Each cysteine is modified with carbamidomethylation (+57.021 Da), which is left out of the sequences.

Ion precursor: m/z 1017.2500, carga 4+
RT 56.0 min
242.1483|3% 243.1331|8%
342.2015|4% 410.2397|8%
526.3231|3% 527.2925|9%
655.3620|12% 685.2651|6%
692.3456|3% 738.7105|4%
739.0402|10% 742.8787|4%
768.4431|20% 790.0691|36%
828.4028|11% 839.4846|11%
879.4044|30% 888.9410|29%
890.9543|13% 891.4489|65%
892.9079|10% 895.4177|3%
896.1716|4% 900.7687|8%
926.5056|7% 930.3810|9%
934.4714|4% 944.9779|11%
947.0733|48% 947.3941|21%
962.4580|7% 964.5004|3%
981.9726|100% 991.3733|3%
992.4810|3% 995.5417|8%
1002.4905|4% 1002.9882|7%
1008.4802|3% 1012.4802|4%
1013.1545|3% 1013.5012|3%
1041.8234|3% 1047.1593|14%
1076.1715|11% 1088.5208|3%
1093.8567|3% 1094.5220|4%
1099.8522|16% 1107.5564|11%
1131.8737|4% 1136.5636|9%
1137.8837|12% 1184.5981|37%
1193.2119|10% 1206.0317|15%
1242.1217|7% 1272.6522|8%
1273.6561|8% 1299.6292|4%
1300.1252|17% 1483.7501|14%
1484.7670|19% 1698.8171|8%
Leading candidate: LEVLAEIASSPAGQ(+0.98)TDDPGPLDGPDLQASHSELQVPTPGR
Match probability: 0.75
Alternatives: LEVLAEIASSPAGQTDDPGPLDGPDLQASHSELQVPTPGR isolated at M+1 [0.15]
Either deamidation, or the instrument picked a heavier isotope.
Source protein: Protein VAC14 homolog (VAC14, Q08AM6) | Location: 463-502 | Protein's organism: Homo sapiens | Observed mass: 4064.971 Da
Ion assignments (top candidate):
242.1483|3%[?] 243.1331|8%[b2]
342.2015|4%[b3] 410.2397|8%[?]
526.3231|3%[b5] 527.2925|9%[y5]
655.3620|12%[b6] 685.2651|6%[?]
692.3456|3%[?] 738.7105|4%[y21^3]
739.0402|10%[y21^3 13C] 742.8787|4%[?]
768.4431|20%[b7] 790.0691|36%[y23^3]
828.4028|11%[y24^3] 839.4846|11%[b8]
879.4044|30%[?] 888.9410|29%[?]
890.9543|13%[?] 891.4489|65%[?]
892.9079|10%[?] 895.4177|3%[?]
896.1716|4%[?] 900.7687|8%[?]
926.5056|7%[b9] 930.3810|9%[?]
934.4714|4%[?] 944.9779|11%[y18^2]
947.0733|48%[?] 947.3941|21%[?]
962.4580|7%[y28^3] 964.5004|3%[?]
981.9726|100%[?] 991.3733|3%[?]
992.4810|3%[?] 995.5417|8%[b10-18]
1002.4905|4%[y19^2] 1002.9882|7%[y19^2 13C]
1008.4802|3%[?] 1012.4802|4%[?]
1013.1545|3%[?] 1013.5012|3%[?]
1041.8234|3%[?] 1047.1593|14%[?]
1076.1715|11%[?] 1088.5208|3%[?]
1093.8567|3%[?] 1094.5220|4%[?]
1099.8522|16%[?] 1107.5564|11%[y21^2]
1131.8737|4%[?] 1136.5636|9%[?]
1137.8837|12%[y34^3] 1184.5981|37%[y23^2]
1193.2119|10%[?] 1206.0317|15%[?]
1242.1217|7%[y24^2] 1272.6522|8%[?]
1273.6561|8%[?] 1299.6292|4%[y25^2]
1300.1252|17%[?] 1483.7501|14%[?]
1484.7670|19%[?] 1698.8171|8%[b17]

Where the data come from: organism=Homo sapiens. Ions fragmented via HCD.